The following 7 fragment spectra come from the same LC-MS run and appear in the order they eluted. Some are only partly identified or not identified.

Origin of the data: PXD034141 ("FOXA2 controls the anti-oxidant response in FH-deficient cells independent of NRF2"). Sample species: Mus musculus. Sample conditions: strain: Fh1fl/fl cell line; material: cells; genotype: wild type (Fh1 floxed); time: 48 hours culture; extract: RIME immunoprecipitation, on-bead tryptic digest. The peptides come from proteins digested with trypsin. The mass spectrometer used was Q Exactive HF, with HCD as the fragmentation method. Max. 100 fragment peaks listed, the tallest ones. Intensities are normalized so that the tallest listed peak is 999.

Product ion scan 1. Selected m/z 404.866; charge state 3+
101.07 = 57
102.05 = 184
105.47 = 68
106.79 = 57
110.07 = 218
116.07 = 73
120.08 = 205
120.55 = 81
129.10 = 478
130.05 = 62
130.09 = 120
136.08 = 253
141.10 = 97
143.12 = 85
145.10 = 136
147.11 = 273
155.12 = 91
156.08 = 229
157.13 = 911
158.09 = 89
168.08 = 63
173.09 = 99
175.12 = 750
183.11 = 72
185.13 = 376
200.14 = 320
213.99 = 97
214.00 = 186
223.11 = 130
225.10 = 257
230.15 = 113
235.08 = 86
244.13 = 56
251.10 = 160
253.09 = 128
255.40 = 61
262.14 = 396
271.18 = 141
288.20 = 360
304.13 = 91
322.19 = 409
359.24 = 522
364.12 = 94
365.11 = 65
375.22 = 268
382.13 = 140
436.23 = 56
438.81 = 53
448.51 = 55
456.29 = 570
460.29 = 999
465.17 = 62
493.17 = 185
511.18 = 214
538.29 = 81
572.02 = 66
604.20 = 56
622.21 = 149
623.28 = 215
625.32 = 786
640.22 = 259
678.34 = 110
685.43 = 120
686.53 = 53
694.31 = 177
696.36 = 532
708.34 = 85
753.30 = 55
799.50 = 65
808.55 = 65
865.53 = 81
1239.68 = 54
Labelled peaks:
y1 +R: 175.12
y2 +L: 288.20
y3 +A: 359.24
y4 +T: 460.29
b2 +N(deam)H: 253.09
b3 +E: 382.13
b4 +E: 511.18
b5 +E: 640.22
b6 +I: 753.30
y1-NH3: 158.09
y2-NH3: 271.18
b2-H2O: 235.08
b3-H2O: 364.12
b3-NH3: 365.11
b4-H2O: 493.17
b5-H2O: 622.21
a2: 225.10
immonium E: 102.05
immonium H: 110.07
Putative peptide: N(deam)HEEEITALR
Est. probability: 99%
Close rivals: none
Explained intensity: 34%
Backbone bonds with an ion: 8 of 9
Stretches of unproven order: N1-H2

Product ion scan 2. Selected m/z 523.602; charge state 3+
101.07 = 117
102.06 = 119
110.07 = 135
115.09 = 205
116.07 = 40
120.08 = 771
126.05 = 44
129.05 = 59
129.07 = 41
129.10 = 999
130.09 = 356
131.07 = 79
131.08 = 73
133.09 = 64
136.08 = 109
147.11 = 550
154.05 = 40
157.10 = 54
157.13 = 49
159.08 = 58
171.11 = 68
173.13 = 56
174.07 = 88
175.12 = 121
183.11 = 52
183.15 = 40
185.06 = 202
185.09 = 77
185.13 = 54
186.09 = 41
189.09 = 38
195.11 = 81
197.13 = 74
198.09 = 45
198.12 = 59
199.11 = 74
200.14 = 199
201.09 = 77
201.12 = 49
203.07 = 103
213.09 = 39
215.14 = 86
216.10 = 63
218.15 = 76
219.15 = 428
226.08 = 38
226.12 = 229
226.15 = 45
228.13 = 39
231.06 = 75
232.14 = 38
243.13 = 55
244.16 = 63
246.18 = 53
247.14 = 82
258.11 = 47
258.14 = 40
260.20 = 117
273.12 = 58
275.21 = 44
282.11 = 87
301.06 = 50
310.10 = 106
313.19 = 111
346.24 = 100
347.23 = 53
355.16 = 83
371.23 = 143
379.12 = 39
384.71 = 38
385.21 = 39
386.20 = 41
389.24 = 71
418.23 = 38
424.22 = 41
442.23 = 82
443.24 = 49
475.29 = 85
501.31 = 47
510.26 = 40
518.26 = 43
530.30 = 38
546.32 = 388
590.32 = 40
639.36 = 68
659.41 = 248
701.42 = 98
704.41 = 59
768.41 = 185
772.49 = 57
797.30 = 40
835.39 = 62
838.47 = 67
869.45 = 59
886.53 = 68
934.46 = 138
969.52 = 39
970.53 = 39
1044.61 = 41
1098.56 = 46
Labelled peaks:
y1 +K: 147.11
y2 +K: 275.21
y3 +A: 346.24
y4 +E: 475.29
y5 +A: 546.32
y6 +L: 659.41
y7 +L: 772.49
y8 +N: 886.53
y10 +SA: 1044.61
b2 +DD: 231.06
b8: 797.30
y1-H2O: 129.10
y1-NH3: 130.09
b3-H2O: 310.10
b4-H2O: 379.12
a2: 203.07
SAN internal: 273.12
DPS(-h2o) internal: 282.11
LAEA internal: 385.21
SANL internal: 386.20
immonium Q: 101.07
immonium E: 102.06
Putative peptide: DDPS(-h2o)QSANLLAEAKK
Est. probability: 65%
Close rivals: D(-h2o)DPSQSANLLAEAKK 10%; DD(-h2o)PSQSANLLAEAKK 10%

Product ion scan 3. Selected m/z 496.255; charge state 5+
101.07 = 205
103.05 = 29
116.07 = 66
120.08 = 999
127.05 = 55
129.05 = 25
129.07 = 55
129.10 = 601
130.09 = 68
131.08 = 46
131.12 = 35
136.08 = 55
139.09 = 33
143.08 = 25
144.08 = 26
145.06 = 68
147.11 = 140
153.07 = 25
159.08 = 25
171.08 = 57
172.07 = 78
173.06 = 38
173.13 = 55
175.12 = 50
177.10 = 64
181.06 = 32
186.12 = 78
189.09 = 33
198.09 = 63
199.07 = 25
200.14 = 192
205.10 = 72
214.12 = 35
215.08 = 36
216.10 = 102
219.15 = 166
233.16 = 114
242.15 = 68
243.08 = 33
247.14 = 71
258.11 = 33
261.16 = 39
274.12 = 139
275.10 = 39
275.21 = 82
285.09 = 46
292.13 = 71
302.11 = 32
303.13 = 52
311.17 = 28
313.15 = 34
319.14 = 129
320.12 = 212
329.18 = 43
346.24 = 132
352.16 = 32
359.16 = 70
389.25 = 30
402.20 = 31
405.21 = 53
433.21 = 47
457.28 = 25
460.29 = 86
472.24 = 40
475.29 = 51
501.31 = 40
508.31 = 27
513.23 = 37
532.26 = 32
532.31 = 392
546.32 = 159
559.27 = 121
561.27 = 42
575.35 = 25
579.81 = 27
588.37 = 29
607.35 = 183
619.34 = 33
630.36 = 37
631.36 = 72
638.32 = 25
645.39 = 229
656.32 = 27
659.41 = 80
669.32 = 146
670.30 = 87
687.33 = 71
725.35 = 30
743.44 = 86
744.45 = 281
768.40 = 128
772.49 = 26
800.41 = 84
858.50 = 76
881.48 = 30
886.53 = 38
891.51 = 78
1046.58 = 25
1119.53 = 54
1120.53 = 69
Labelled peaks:
y1 +K: 147.11
y2 +K: 275.21
y3 +A: 346.24
y4 +E: 475.29
y5 +G: 532.31
y6 +L: 645.39
y8 +NV: 858.50
y10 +ST: 1046.58
b2 +N(deam)G: 173.06
b3 +F: 320.12
b4 +I: 433.21
b5 +Q: 561.27
b10: 1119.53
y1-H2O: 129.10
y1-NH3: 130.09
y4-H2O: 457.28
b3-H2O: 302.11
a2: 145.06
a3: 292.13
a4: 405.21
GEA internal: 258.11
SQS internal: 303.13
IQS-H2O internal: 311.17
PSQ internal: 313.15
IQS internal: 329.18
KDD internal: 359.16
STNV internal: 402.20
LKDD internal: 472.24
immonium Q: 101.07
immonium F: 120.08
b10 M+1: 1120.53
Putative peptide: N(deam)GFIQSLKDDPSQSTNVLGEAKK
Est. probability: 95%
Close rivals: none
Explained intensity: 47%
Backbone bonds with an ion: 13 of 22
Stretches of unproven order: N1-G2, S6-D10, P11-Q13, S14-T15, N16-V17

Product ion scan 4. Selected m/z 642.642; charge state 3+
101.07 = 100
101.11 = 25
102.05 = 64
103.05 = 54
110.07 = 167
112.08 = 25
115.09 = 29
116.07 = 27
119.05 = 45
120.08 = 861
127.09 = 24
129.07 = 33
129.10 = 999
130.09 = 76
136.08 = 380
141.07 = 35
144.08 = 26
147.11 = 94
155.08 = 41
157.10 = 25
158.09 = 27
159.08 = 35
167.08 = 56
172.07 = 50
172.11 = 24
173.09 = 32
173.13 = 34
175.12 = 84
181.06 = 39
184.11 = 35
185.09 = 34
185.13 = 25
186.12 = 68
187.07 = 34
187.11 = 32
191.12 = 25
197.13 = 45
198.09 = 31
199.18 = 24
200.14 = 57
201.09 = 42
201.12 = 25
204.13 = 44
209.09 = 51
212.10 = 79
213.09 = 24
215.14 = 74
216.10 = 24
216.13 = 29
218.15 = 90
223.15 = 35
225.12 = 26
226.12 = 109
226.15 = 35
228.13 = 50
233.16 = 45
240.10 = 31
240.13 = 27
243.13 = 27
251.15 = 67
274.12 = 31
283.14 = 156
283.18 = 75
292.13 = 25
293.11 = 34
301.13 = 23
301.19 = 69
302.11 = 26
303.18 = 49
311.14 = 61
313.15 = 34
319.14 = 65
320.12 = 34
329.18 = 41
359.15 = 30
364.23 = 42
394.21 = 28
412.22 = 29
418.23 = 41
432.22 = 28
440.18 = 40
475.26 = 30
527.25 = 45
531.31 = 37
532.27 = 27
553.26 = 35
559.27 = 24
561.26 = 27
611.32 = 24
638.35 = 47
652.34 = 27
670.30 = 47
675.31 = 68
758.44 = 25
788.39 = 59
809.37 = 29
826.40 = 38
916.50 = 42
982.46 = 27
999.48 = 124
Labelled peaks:
y1 +R: 175.12
y2 +Q: 303.18
y3 +E: 432.22
y4 +E: 561.26
y5 +N: 675.31
y6 +L: 788.39
y8 +PN: 999.48
b2 +FY: 311.14
b3 +E: 440.18
b4 +I: 553.26
y1-NH3: 158.09
y8-NH3: 982.46
a2: 283.14
immonium Q: 101.07
immonium E: 102.05
immonium F: 120.08
immonium Y: 136.08
Putative peptide: FYEILNM(ox)PNLNEEQR
Est. probability: 98%
Close rivals: none
Explained intensity: 33%
Backbone bonds with an ion: 10 of 14
Stretches of unproven order: F1-Y2, L5-M7, P8-N9

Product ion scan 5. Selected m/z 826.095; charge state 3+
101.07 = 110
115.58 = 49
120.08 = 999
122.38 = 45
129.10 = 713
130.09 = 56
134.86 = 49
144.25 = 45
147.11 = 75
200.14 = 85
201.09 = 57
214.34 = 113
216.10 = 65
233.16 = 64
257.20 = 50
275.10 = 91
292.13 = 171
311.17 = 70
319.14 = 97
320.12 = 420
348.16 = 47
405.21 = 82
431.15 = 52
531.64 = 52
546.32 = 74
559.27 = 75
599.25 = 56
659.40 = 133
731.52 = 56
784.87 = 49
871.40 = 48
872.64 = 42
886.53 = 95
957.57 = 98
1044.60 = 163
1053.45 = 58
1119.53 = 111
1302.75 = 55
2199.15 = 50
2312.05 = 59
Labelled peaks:
y1 +K: 147.11
y5: 546.32
y6 +L: 659.40
y8 +NL: 886.53
y9 +A: 957.57
y10 +S: 1044.60
b3 +N(deam)GF: 320.12
b10: 1119.53
y1-H2O: 129.10
y1-NH3: 130.09
y2-H2O: 257.20
a3: 292.13
AK internal: 200.14
AE internal: 201.09
QS internal: 216.10
immonium Q: 101.07
immonium F: 120.08
Putative peptide: N(deam)GFIQSLKDDPSQSANLLAEAKK selected as M+1
Est. probability: 90%
Close rivals: none
Explained intensity: 71%
Backbone bonds with an ion: 8 of 22
Stretches of unproven order: N1-F3, I4-D10, P11-Q13, N16-L17, A19-K22

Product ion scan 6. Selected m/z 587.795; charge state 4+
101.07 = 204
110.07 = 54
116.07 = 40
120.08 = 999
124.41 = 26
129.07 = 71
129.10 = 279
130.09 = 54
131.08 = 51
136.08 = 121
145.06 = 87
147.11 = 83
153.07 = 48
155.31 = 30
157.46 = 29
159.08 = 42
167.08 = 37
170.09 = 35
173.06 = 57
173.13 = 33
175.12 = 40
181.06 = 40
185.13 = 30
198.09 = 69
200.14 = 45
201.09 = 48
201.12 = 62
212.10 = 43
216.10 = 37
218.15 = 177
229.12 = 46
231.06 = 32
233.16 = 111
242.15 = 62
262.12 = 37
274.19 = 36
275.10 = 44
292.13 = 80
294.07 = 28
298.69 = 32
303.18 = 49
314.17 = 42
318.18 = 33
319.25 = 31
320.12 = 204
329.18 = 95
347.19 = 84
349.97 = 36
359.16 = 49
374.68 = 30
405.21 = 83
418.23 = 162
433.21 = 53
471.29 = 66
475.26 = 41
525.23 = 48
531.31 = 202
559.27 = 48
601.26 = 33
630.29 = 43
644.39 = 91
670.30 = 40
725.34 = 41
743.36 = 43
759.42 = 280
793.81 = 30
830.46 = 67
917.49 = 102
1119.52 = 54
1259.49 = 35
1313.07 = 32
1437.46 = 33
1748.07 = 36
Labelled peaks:
y1 +K: 147.11
y2 +A: 218.15
y3 +E: 347.19
y4 +A: 418.23
y5 +L: 531.31
y6 +L: 644.39
y7 +N(deam): 759.42
y8 +A: 830.46
y9 +S: 917.49
b2 +N(deam)G: 173.06
b3 +F: 320.12
b4 +I: 433.21
y1-H2O: 129.10
y1-NH3: 130.09
y2-H2O: 200.14
y2-NH3: 201.12
y3-H2O: 329.18
b6-H2O: 630.29
a2: 145.06
a3: 292.13
a4: 405.21
SA-CO internal: 131.08
SA internal: 159.08
LA internal: 185.13
QS-H2O internal: 198.09
AE internal: 201.09
QS internal: 216.10
N(deam)L internal: 229.12
DD internal: 231.06
IQ internal: 242.15
LAE internal: 314.17
GFI internal: 318.18
KDD internal: 359.16
immonium Q: 101.07
immonium F: 120.08
Putative peptide: N(deam)GFIQSLKDDPSQSAN(deam)LLAEAK
Est. probability: 98%
Close rivals: none
Explained intensity: 71%
Backbone bonds with an ion: 12 of 21
Stretches of unproven order: N1-G2, Q5-Q13

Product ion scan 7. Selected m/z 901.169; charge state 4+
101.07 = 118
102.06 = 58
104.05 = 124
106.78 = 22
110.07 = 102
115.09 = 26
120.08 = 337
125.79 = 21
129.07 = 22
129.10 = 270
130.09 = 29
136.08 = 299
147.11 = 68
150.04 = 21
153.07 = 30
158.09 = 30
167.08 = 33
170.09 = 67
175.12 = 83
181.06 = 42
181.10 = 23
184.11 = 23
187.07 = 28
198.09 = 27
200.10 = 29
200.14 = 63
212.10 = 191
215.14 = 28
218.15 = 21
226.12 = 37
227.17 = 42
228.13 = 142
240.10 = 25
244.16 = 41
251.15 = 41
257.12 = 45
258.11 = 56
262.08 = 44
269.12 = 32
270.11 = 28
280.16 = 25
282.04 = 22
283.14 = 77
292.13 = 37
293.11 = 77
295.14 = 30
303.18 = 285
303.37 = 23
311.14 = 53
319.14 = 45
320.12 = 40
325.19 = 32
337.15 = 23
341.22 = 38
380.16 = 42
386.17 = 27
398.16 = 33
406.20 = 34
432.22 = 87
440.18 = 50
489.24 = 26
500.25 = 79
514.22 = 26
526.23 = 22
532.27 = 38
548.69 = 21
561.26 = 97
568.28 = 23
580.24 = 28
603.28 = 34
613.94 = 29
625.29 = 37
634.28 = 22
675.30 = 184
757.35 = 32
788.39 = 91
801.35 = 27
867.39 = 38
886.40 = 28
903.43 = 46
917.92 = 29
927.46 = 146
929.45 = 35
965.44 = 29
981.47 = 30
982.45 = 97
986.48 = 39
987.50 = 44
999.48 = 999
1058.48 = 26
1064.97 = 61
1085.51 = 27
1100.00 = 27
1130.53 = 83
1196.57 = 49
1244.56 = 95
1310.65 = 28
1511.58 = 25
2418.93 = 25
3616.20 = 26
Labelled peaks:
y1 +R: 175.12
y2 +Q: 303.18
y3 +E: 432.22
y4 +E: 561.26
y5 +N: 675.30
y6 +L: 788.39
y8 +PN: 999.48
y8++: 500.25
b2 +AD: 187.07
b3 +A: 258.11
b4 +Q: 386.17
b5 +Q: 514.22
b7 +N(deam)K: 757.35
y1-NH3: 158.09
y8-H2O: 981.47
y8-NH3: 982.45
b3-H2O: 240.10
b8-H2O: 886.40
b11-H2O: 1244.56
PN-CO internal: 184.11
AQ internal: 200.10
LN-CO internal: 200.14
PN internal: 212.10
IL internal: 227.17
LN internal: 228.13
QQ internal: 257.12
NM(ox) internal: 262.08
FY-CO internal: 283.14
YE internal: 293.11
FY internal: 311.14
PNL internal: 325.19
ILN internal: 341.22
YEI internal: 406.20
FYE internal: 440.18
PNLNE internal: 568.28
immonium Q: 101.07
immonium E: 102.06
immonium M: 104.05
immonium F: 120.08
immonium Y: 136.08
Putative peptide: ADAQQN(deam)KFN(deam)KDQQSAFYEILNM(ox)PNLNEEQR
Est. probability: 35%
Close rivals: ADAQQN(deam)KFNKDQQ(deam)SAFYEILNM(ox)PNLNEEQR 15%; ADAQQN(deam)KFNKDQ(deam)QSAFYEILNM(ox)PNLNEEQR 10%; ADAQQNKFNKDQQSAFYEILN(deam)M(ox)PNLNEEQR selected as M+1 5%